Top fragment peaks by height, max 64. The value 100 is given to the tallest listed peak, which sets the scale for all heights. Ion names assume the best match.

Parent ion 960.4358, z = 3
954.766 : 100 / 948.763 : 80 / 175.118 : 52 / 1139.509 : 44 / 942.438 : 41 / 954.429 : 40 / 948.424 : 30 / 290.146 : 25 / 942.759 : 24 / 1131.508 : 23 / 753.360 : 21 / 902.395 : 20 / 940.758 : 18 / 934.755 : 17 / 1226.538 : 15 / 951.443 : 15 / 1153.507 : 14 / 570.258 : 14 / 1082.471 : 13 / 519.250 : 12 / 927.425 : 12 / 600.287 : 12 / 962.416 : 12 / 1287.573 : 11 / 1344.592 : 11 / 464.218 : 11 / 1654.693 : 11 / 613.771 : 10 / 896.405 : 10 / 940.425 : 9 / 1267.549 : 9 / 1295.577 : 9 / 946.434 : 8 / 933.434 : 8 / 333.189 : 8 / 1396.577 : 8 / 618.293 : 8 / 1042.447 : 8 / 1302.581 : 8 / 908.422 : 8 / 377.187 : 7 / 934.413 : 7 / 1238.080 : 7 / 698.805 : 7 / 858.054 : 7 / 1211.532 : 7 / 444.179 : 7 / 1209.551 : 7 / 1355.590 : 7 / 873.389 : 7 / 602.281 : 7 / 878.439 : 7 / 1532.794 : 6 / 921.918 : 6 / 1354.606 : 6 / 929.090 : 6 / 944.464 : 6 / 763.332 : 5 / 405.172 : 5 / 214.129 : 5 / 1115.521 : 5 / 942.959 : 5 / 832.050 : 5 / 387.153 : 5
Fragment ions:
175.118 → y1 +R
290.146 → y2 +D
405.172 → y3 +D
618.293 → y5 +GR
1355.590 → y11
214.129 → b2 +GR
602.281 → b11 2+
1131.508 → b20 2+
1238.080 → b22 2+ +GR
1295.577 → b23 2+ +D
600.287 → y5-H2O
908.422 → y15-NH3 2+
951.443 → y16-H2O 2+
948.424 → b17-NH3 2+
1344.592 → b24-NH3 2+
954.429 → precursor-H2O 3+
954.766 → precursor-NH3 3+
444.179 → internal-DGRD
Rank 1: GRC[Carbamidomethyl]EAVTADSRPHSPQYPHDGRDDR [90%]
Formula: C116H179N43O42S
Monoisotopic mass: 2878.2913 Da
Error: -2.0 ppm
Bond coverage: 7 of 24
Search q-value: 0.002
Protein: 5,6-dihydroxyindole-2-carboxylic acid oxidase (TYRP1, P17643)
Taxon: Homo sapiens
Precursor neutral mass: 2878.286 Da
Stretches of unproven order: G1-R2, C3-R11, P12-S14, P15-D20, G21-R22
Likely also present: SPEGPREEEAAGGEEESPDSSPHGEASR (3+, m/z 960.74): y3 333.189, y5 519.250, y7 753.360, y9 927.425, y10 1042.447, b10 1082.471, y11 1139.509, b11 1153.507, y12 1226.538, b13 1267.549

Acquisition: Species: Homo sapiens. The sample: material: retinal pigment epithelium, organelle-enriched fraction; clinical group: early AMD (Minnesota Grading System stage 2). Enzyme used for proteolysis: trypsin. Instrument | Orbitrap Fusion Lumos.